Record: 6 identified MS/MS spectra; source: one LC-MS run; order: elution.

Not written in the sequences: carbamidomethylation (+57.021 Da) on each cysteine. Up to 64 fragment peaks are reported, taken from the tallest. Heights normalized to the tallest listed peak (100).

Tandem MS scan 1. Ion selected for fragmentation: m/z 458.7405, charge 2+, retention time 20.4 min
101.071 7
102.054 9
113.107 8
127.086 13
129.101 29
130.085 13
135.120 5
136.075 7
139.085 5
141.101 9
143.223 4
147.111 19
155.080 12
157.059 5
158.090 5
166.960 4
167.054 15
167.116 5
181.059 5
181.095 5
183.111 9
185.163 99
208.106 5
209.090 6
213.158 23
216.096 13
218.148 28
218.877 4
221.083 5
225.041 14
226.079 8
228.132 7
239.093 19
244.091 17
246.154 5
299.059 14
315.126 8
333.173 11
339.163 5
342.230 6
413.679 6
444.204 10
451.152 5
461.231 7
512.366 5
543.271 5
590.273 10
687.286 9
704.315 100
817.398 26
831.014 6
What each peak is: [(147.111, "y1 +K"), (218.148, "y2 +A"), (333.173, "y3 +D"), (461.231, "y4 +Q"), (590.273, "y5 +E"), (704.315, "y6 +N"), (817.398, "y7 +L"), (213.158, "b2 +VL"), (129.101, "y1-H2O"), (130.085, "y1-NH3"), (444.204, "y4-NH3"), (687.286, "y6-NH3"), (185.163, "a2"), (216.096, "int. NE-CO"), (226.079, "int. NE-H2O"), (228.132, "int. LN"), (244.091, "int. NE"), (315.126, "int. QDA"), (101.071, "immonium Q"), (102.054, "immonium E")]
Proposed peptide: VLNEQDAK
Match probability: 99%
Precursor mass error: +0.3 ppm

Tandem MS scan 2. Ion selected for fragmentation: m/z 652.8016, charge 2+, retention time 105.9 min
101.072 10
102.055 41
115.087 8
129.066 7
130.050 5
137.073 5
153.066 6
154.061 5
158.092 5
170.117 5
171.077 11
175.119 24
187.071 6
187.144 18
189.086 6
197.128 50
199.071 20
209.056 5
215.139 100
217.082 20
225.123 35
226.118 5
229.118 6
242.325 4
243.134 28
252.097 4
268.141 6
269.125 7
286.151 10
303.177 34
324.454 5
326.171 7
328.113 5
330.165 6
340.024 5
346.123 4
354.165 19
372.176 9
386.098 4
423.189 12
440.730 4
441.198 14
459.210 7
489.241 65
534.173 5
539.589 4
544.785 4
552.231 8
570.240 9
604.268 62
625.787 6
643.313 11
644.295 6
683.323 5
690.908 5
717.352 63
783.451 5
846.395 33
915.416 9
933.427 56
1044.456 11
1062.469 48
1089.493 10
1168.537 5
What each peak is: [(175.119, "y1 +R"), (303.177, "y2 +Q"), (489.241, "y4 +GE"), (604.268, "y5 +D"), (717.352, "y6 +L"), (846.395, "y7 +E"), (933.427, "y8 +S"), (1062.469, "y9 +E"), (243.134, "b2 +EL"), (372.176, "b3 +E"), (459.210, "b4 +S"), (158.092, "y1-NH3"), (286.151, "y2-NH3"), (915.416, "y8-H2O"), (1044.456, "y9-H2O"), (225.123, "b2-H2O"), (354.165, "b3-H2O"), (441.198, "b4-H2O"), (570.240, "b5-H2O"), (683.323, "b6-H2O"), (102.055, "a1"), (215.139, "a2"), (187.071, "int. GE"), (189.086, "int. ES-CO"), (199.071, "int. ES-H2O"), (217.082, "int. ES"), (229.118, "int. LD"), (328.113, "int. ESE-H2O"), (330.165, "int. LES"), (346.123, "int. ESE"), (101.072, "immonium Q")]
Proposed peptide: ELESELDGEQR
Match probability: 99%
Precursor mass error: -0.4 ppm

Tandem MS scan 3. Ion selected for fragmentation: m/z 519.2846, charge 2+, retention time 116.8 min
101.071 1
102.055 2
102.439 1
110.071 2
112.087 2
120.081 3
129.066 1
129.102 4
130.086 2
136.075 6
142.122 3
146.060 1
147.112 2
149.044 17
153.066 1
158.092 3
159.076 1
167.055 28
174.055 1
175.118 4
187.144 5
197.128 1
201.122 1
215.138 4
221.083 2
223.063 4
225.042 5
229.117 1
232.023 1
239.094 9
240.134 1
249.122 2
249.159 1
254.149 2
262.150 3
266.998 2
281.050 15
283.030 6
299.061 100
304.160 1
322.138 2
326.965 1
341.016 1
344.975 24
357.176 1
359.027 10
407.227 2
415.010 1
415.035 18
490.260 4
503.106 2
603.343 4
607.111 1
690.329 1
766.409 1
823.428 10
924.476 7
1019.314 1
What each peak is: [(175.118, "y1 +R"), (262.150, "y2 +S"), (490.260, "y4 +VE"), (603.343, "y5 +I"), (766.409, "y6 +Y"), (823.428, "y7 +G"), (924.476, "y8 +T"), (215.138, "b2 +IT"), (158.092, "y1-NH3"), (197.128, "b2-H2O"), (254.149, "b3-H2O"), (187.144, "a2"), (102.055, "immonium E"), (112.087, "immonium R-NH3"), (136.075, "immonium Y")]
Proposed peptide: ITGYIVESR
Match probability: 99%
Precursor mass error: -0.6 ppm

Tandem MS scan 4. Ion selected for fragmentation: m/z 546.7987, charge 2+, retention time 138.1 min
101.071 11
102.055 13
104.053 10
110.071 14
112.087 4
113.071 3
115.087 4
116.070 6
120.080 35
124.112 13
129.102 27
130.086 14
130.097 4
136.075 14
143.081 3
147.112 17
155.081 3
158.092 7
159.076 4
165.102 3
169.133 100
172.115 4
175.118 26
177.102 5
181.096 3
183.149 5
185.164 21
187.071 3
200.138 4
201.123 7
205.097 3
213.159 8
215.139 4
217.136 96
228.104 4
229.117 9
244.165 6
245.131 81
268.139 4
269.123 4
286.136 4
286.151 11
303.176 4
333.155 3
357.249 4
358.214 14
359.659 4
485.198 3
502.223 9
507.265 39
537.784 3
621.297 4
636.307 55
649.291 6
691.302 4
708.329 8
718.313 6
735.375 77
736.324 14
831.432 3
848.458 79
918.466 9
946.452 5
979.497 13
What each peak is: [(175.118, "y1 +R"), (303.176, "y2 +Q"), (507.265, "y4 +GF"), (636.307, "y5 +E"), (735.375, "y6 +V"), (848.458, "y7 +I"), (979.497, "y8 +M"), (245.131, "b2 +LM"), (358.214, "b3 +I"), (918.466, "b8"), (158.092, "y1-NH3"), (286.151, "y2-NH3"), (831.432, "y7-NH3"), (217.136, "a2"), (537.784, "parent-H2O++"), (159.076, "int. EG-CO"), (177.102, "int. GF-CO"), (185.164, "int. IV-CO"), (187.071, "int. EG"), (201.123, "int. VE-CO"), (205.097, "int. GF"), (213.159, "int. IV"), (229.117, "int. VE"), (286.136, "int. VEG"), (333.155, "int. GFQ"), (101.071, "immonium Q"), (102.055, "immonium E"), (104.053, "immonium M"), (112.087, "immonium R-NH3"), (120.080, "immonium F")]
Proposed peptide: LMIVEGFQR
Match probability: 99%
Precursor mass error: +2.8 ppm

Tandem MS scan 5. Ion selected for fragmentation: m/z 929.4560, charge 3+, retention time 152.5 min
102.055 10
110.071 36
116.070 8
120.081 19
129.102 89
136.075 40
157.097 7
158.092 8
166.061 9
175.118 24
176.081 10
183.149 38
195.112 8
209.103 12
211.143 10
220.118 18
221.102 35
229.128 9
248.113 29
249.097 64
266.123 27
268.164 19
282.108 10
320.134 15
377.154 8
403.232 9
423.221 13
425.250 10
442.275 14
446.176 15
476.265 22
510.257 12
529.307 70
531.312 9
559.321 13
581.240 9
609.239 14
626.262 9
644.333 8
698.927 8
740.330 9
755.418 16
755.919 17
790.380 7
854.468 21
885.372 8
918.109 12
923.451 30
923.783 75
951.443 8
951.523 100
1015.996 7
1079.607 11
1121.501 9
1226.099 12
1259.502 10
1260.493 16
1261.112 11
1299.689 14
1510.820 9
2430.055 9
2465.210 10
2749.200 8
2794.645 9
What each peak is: [(175.118, "y1 +R"), (442.275, "y4 +PVA"), (529.307, "y5 +S"), (644.333, "y6 +D"), (854.468, "y8 +PI"), (951.523, "y9 +P"), (476.265, "y9++"), (1079.607, "y10 +K"), (1299.689, "y12 +GY"), (755.418, "y14++ +PI"), (1261.112, "y24++"), (266.123, "b2 +QH"), (158.092, "y1-NH3"), (229.128, "y2-NH3"), (425.250, "y4-NH3"), (531.312, "y10-H2O++"), (248.113, "b2-H2O"), (249.097, "b2-NH3"), (320.134, "b3-NH3"), (377.154, "b4-NH3"), (626.262, "b6-H2O"), (740.330, "b7-NH3"), (1259.502, "b12-H2O"), (1260.493, "b12-NH3"), (923.451, "parent-H2O+++"), (923.783, "parent-NH3+++"), (183.149, "int. PI-CO"), (195.112, "int. PP"), (209.103, "int. HA"), (211.143, "int. PI"), (268.164, "int. PIG"), (423.221, "int. PPID"), (510.257, "int. PPIDS"), (559.321, "int. PIGYK"), (110.071, "immonium H"), (136.075, "immonium Y"), (755.919, "y14++ iso1")]
Proposed peptide: QHAGSYICSASDPIGYKPPIDSPVAR
Match probability: 90%
Precursor mass error: -1.1 ppm

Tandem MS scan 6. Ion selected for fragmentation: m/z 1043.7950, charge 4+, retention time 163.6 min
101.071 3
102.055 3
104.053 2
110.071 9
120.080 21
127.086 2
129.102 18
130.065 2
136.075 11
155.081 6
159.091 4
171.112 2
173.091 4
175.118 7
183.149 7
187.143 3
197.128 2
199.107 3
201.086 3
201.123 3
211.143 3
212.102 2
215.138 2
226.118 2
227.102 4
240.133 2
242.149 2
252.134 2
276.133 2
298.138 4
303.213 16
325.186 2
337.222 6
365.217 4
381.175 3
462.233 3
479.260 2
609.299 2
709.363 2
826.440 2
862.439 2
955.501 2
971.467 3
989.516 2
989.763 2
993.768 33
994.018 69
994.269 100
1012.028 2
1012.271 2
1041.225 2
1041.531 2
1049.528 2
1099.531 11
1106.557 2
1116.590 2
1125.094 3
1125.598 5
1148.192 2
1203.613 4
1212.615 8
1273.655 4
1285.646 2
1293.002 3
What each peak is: [(175.118, "y1 +R"), (303.213, "y2 +K"), (971.467, "y7"), (1099.531, "y9 +GA"), (1212.615, "y10 +I"), (862.439, "y15++"), (993.768, "y36++++"), (201.086, "b2 +EA"), (298.138, "b3 +P"), (1273.655, "b24++"), (102.055, "a1"), (173.091, "a2"), (101.071, "immonium Q"), (104.053, "immonium M"), (120.080, "immonium F"), (994.018, "y36++++ iso1"), (994.269, "y36++++ iso2")]
Proposed peptide: EAPGPINFTVFLTLFGEKLTGTDPEATIIGAFQMFDKR
Match probability: 90%
Precursor mass error: +4.0 ppm

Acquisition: Species: Brugia malayi. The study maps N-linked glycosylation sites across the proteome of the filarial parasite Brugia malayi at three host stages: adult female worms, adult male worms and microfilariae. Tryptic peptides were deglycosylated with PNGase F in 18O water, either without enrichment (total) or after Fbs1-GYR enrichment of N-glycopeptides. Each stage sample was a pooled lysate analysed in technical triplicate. Experimental condition: material: whole worms; time: adult male; treatment: PNGase F deglycosylation in 18O water; extract: total tryptic peptides (no enrichment). Proteins were cut into peptides with trypsin. Tandem mass spectra were obtained on Q Exactive.